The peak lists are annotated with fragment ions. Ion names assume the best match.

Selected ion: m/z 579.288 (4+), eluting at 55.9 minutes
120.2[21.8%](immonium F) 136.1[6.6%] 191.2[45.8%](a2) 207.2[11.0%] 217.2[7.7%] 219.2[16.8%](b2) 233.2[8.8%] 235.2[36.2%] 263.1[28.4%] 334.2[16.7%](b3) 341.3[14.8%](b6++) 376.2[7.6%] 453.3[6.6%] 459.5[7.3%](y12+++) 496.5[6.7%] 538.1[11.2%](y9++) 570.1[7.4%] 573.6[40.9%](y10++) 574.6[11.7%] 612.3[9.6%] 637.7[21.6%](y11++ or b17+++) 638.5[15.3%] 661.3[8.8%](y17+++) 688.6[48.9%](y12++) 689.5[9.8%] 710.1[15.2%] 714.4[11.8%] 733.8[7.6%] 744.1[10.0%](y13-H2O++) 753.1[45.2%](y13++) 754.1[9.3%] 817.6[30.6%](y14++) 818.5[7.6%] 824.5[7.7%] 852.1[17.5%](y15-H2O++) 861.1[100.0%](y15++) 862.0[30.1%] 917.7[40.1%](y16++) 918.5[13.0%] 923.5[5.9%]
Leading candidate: AFDFLSEETEASLASRREQK
Est. probability: 0.99
Modifications: none
Chemical formula: C99H156N28O36
Theoretical neutral mass: 2313.1237 Da
Matched intensity: 64%
Bond coverage: 9 of 19
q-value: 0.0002
From protein: C-Jun-amino-terminal kinase-interacting protein 4 (Spag9, Q58A65)
Location: 606-625
Species: Mus musculus
Residues whose order the peaks leave open: A1-F2, T9-E10, S12-K20

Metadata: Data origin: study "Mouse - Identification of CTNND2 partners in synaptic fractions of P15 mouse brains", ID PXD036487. The sample was obtained from Mus musculus. The sample: strain: Swiss; material: brain synaptic membrane fraction; time: postnatal day 15. The digestion used trypsin. Fragmentation by HCD; spectra measured on Orbitrap Fusion. The fragment scans are low resolution (about ±0.5 m/z).